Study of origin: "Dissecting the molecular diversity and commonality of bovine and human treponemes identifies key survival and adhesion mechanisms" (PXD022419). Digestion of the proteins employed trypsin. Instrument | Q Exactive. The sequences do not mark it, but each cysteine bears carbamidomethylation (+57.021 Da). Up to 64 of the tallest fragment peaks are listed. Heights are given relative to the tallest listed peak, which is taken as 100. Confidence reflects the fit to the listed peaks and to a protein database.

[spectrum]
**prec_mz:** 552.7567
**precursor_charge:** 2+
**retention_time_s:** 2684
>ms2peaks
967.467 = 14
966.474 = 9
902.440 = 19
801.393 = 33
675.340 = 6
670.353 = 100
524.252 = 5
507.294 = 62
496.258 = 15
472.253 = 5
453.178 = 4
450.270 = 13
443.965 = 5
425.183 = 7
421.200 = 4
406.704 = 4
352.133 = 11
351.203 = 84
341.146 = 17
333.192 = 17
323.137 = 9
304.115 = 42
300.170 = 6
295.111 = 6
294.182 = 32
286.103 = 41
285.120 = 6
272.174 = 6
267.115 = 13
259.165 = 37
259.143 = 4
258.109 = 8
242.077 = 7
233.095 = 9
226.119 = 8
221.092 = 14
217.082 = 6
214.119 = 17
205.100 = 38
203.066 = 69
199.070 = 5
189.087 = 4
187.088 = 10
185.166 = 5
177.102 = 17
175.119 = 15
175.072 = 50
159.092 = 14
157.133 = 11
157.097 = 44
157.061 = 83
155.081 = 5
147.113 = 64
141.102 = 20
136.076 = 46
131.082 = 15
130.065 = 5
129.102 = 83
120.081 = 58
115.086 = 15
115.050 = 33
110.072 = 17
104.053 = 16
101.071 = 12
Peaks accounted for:
104.053  immonium M
120.081  immonium F
129.102  y1-H2O
136.076  immonium Y
147.113  y1
157.097  int(GV)
175.072  a2
189.087  int(DT-CO)
199.070  int(DT-H2O)
203.066  b2
205.100  int(TM-CO)
214.119  int(GVG)
217.082  int(DT)
221.092  int(YG)
233.095  int(TM)
267.115  int(MY-CO)
286.103  b3-H2O
294.182  y2
295.111  int(MY)
304.115  b3
333.192  y3-H2O
351.203  y3
352.133  int(MYG)
450.270  y4
453.178  int(TMYG)
507.294  y5
670.353  y6
801.393  y7
902.440  y8
Matches: {"SDTMYGVGFK": 0.99}
Modifications: none; Elemental formula: C49H73N11O16S; Calculated mass: 1103.4957 Da; Intensity explained: 69%; Bonds covered: 8 of 9; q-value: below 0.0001; Observed mass: 1103.499 Da